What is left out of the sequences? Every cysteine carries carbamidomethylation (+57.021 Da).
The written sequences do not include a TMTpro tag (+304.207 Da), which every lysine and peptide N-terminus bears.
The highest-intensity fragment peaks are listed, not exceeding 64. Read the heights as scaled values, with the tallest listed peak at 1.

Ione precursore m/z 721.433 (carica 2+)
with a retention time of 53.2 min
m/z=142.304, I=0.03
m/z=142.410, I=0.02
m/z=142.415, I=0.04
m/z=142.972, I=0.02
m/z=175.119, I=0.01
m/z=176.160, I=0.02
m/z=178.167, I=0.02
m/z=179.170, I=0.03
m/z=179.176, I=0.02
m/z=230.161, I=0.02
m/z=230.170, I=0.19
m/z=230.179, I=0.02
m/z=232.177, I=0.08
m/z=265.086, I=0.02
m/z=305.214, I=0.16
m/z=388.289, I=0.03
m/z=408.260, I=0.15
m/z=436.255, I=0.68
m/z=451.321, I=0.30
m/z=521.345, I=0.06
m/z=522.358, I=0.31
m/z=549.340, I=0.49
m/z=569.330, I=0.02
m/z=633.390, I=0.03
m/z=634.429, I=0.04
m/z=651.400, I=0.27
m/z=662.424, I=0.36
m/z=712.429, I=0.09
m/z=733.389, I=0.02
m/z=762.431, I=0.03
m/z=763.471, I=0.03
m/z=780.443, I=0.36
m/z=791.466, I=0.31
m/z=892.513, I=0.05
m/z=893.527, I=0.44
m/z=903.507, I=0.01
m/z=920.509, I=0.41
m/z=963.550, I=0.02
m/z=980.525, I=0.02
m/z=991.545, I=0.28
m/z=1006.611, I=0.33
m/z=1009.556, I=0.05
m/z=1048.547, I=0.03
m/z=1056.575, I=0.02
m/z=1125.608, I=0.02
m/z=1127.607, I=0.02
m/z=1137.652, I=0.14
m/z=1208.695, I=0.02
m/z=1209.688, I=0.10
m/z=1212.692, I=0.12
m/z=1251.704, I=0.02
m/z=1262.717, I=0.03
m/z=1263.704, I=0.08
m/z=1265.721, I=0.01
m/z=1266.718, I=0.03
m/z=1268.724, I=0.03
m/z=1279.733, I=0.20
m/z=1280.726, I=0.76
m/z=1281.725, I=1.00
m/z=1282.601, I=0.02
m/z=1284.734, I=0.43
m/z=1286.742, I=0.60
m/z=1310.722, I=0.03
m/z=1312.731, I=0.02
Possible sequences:
1) MIIEEAK | 0.99
Share of listed intensity explained: 54%; Backbone bonds with an ion: 6 of 6; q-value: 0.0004; Protein: T-complex protein 1 subunit epsilon (Cct5, P80316); Protein's organism: Mus musculus
Fragment annotation:
m/z=142.304, I=0.03 ?
m/z=142.410, I=0.02 ?
m/z=142.415, I=0.04 ?
m/z=142.972, I=0.02 ?
m/z=175.119, I=0.01 ?
m/z=176.160, I=0.02 ?
m/z=178.167, I=0.02 ?
m/z=179.170, I=0.03 ?
m/z=179.176, I=0.02 ?
m/z=230.161, I=0.02 ?
m/z=230.170, I=0.19 ?
m/z=230.179, I=0.02 ?
m/z=232.177, I=0.08 ?
m/z=265.086, I=0.02 ?
m/z=305.214, I=0.16 tag ion
m/z=388.289, I=0.03 ?
m/z=408.260, I=0.15 a1
m/z=436.255, I=0.68 b1
m/z=451.321, I=0.30 y1
m/z=521.345, I=0.06 a2
m/z=522.358, I=0.31 y2
m/z=549.340, I=0.49 b2
m/z=569.330, I=0.02 ?
m/z=633.390, I=0.03 y3-18
m/z=634.429, I=0.04 a3
m/z=651.400, I=0.27 y3
m/z=662.424, I=0.36 b3
m/z=712.429, I=0.09 prec-18^2+
m/z=733.389, I=0.02 ?
m/z=762.431, I=0.03 y4-18
m/z=763.471, I=0.03 a4
m/z=780.443, I=0.36 y4
m/z=791.466, I=0.31 b4
m/z=892.513, I=0.05 a5
m/z=893.527, I=0.44 y5
m/z=903.507, I=0.01 ?
m/z=920.509, I=0.41 b5
m/z=963.550, I=0.02 a6
m/z=980.525, I=0.02 ?
m/z=991.545, I=0.28 b6
m/z=1006.611, I=0.33 y6
m/z=1009.556, I=0.05 ?
m/z=1048.547, I=0.03 ?
m/z=1056.575, I=0.02 ?
m/z=1125.608, I=0.02 ?
m/z=1127.607, I=0.02 ?
m/z=1137.652, I=0.14 ?
m/z=1208.695, I=0.02 ?
m/z=1209.688, I=0.10 ?
m/z=1212.692, I=0.12 ?
m/z=1251.704, I=0.02 ?
m/z=1262.717, I=0.03 ?
m/z=1263.704, I=0.08 ?
m/z=1265.721, I=0.01 ?
m/z=1266.718, I=0.03 ?
m/z=1268.724, I=0.03 ?
m/z=1279.733, I=0.20 ?
m/z=1280.726, I=0.76 ?
m/z=1281.725, I=1.00 ?
m/z=1282.601, I=0.02 ?
m/z=1284.734, I=0.43 ?
m/z=1286.742, I=0.60 ?
m/z=1310.722, I=0.03 ?
m/z=1312.731, I=0.02 ?

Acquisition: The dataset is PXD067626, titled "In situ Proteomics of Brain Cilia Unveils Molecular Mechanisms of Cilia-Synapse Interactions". Species sampled: Mus musculus. Sample details: extract: streptavidin-enriched biotinylated proteins; fraction: fraction 6. The enzyme used for digestion was trypsin. The spectra were recorded with HCD fragmentation.